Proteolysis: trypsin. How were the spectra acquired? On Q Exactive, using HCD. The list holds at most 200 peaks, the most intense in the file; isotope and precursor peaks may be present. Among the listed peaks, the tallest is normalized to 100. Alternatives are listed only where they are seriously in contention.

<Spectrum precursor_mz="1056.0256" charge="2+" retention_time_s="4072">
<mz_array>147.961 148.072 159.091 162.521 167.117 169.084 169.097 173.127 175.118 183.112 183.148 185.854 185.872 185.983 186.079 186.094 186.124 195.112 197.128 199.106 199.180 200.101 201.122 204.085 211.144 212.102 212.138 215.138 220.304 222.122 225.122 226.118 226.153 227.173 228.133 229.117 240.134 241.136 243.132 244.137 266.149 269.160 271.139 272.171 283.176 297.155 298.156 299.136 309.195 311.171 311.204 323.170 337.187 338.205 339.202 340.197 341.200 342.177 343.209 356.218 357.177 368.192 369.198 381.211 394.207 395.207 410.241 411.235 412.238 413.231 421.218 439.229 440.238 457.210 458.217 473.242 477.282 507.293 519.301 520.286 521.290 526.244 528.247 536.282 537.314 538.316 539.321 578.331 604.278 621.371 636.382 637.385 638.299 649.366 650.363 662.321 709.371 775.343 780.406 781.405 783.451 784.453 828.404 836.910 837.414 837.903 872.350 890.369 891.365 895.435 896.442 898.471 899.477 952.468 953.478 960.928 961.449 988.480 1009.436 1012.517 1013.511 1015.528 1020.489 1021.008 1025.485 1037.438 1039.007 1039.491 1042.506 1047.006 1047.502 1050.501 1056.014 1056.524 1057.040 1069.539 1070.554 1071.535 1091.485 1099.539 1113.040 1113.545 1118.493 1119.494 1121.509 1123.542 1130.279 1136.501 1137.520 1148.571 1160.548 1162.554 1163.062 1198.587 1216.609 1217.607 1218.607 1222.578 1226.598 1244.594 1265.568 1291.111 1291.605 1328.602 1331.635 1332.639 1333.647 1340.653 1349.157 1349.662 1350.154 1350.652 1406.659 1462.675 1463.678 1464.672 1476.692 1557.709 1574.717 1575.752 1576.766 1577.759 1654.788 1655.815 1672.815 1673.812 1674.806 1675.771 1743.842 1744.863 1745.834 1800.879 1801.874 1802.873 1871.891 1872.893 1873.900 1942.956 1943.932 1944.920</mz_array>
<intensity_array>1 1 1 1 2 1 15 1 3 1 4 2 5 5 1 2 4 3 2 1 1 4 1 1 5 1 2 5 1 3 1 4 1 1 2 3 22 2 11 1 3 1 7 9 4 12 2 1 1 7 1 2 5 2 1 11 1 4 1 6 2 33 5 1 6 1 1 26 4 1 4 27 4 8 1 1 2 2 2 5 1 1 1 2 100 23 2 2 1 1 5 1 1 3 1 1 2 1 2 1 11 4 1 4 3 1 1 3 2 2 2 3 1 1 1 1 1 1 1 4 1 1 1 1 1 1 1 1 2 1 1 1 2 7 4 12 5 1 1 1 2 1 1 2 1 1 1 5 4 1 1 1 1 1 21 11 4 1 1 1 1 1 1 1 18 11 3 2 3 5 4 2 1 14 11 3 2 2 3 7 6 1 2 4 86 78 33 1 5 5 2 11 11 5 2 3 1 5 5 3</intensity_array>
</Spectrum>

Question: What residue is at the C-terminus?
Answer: Arginine [R].

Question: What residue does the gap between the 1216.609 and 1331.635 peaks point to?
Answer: The spacing of 115.026 matches aspartate (D), whose residue mass is 115.027.

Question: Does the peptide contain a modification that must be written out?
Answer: No, none.

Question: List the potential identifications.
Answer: APAAGAPLMDFGNDFVPPAPR (prob. 99%)

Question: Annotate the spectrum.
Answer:
* 167.117 = int PP-CO
* 169.097 = b2
* 175.118 = y1
* 183.148 = int PL-CO
* 195.112 = int PP
* 197.128 = int VP
* 200.101 = int AAG
* 211.144 = int PL
* 212.138 = a3
* 222.122 = b3-H2O
* 226.118 = int GAP
* 240.134 = b3
* 241.136 = b3 isotope
* 266.149 = int PPA
* 271.139 = int AAGA
* 272.171 = y2
* 283.176 = a4
* 297.155 = int PAAG
* 298.156 = int PAAG isotope
* 311.171 = b4
* 339.202 = int GAPL
* 340.197 = a5
* 341.200 = a5 isotope
* 343.209 = y3
* 368.192 = b5
* 369.198 = b5 isotope
* 411.235 = a6
* 412.238 = a6 isotope
* 421.218 = b6-H2O
* 439.229 = b6
* 457.210 = int PLMD
* 458.217 = int PLMD isotope
* 520.286 = y5-NH3
* 521.290 = y5-NH3 isotope
* 536.282 = b7
* 537.314 = y5
* 538.316 = y5 isotope
* 539.321 = y5 2nd isotope
* 604.278 = int PLMDF
* 621.371 = a8
* 636.382 = y6
* 637.385 = y6 isotope
* 649.366 = b8
* 780.406 = b9
* 781.405 = b9 isotope
* 783.451 = y7
* 784.453 = y7 isotope
* 828.404 = y15-NH3^2+
* 836.910 = y15^2+
* 837.414 = y15^2+ isotope
* 895.435 = b10
* 896.442 = b10 isotope
* 898.471 = y8
* 899.477 = y8 isotope
* 1012.517 = y9
* 1013.511 = y9 isotope
* 1042.506 = b11
* 1047.006 = p-H2O^2+
* 1047.502 = p-H2O^2+ isotope
* 1056.014 = p^2+
* 1069.539 = y10
* 1198.587 = y11-H2O
* 1216.609 = y11
* 1217.607 = y11 isotope
* 1218.607 = y11 2nd isotope
* 1328.602 = b14
* 1331.635 = y12
* 1332.639 = y12 isotope
* 1333.647 = y12 2nd isotope
* 1462.675 = y13
* 1463.678 = y13 isotope
* 1464.672 = y13 2nd isotope
* 1557.709 = b16-NH3
* 1574.717 = b16
* 1575.752 = y14
* 1576.766 = y14 isotope
* 1577.759 = y14 2nd isotope
* 1654.788 = y15-H2O
* 1672.815 = y15
* 1673.812 = y15 isotope
* 1674.806 = y15 2nd isotope
* 1743.842 = y16
* 1800.879 = y17
* 1801.874 = y17 isotope
* 1802.873 = y17 2nd isotope
* 1871.891 = y18
* 1872.893 = y18 isotope
* 1873.900 = y18 2nd isotope
* 1942.956 = y19

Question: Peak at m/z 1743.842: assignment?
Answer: The signal at m/z 1743.842 is annotated y16: the last 16 residues (APLMDFGNDFVPPAPR), charge 1+.

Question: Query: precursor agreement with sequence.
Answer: Computed m/z 1056.0226, giving +2.9 ppm error.

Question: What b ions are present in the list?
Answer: b2, b3, b4, b5, b6, b7, b8, b9, b10, b11, b14 and b16.